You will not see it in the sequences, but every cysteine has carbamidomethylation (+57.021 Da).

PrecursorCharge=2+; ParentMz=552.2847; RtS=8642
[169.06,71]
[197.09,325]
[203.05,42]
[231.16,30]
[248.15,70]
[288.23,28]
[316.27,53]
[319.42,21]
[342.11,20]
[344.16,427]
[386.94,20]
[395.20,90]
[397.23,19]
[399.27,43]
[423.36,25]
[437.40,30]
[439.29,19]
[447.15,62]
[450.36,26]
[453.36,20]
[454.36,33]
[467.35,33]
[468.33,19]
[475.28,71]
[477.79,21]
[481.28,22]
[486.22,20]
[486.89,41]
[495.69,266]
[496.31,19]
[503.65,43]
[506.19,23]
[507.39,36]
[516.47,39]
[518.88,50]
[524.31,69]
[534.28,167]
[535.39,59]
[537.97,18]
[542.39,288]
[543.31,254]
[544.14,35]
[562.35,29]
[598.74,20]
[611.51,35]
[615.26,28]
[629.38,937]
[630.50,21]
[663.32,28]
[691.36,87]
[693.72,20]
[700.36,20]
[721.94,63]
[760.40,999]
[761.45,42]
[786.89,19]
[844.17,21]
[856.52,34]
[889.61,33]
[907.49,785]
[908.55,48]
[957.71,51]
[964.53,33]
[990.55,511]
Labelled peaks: 248.15 is y2, 395.20 is y3, 542.39 is y4, 629.38 is y5, 760.40 is y6, 907.49 is y7, 964.53 is y8, 197.09 is b2, 344.16 is b3, 475.28 is b4, 562.35 is b5, 856.52 is b7, 231.16 is y2-NH3, 524.31 is y4-H2O, 691.36 is b6-H2O, 169.06 is a2, 316.27 is a3, 534.28 is a5, 630.50 is y5 iso1, 761.45 is y6 iso1, 908.55 is y7 iso1
ID: (+26.02)-LGFMSFFTK
Confidence: 65%
Other contenders: none found

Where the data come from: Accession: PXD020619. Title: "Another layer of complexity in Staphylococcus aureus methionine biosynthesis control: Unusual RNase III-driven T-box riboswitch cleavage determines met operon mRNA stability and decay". The sample analysed here came from Staphylococcus aureus subsp. aureus str. Newman. Proteins were proteolysed with trypsin. Spectra were acquired by CID fragmentation. Fragment tolerance: 0.5 m/z.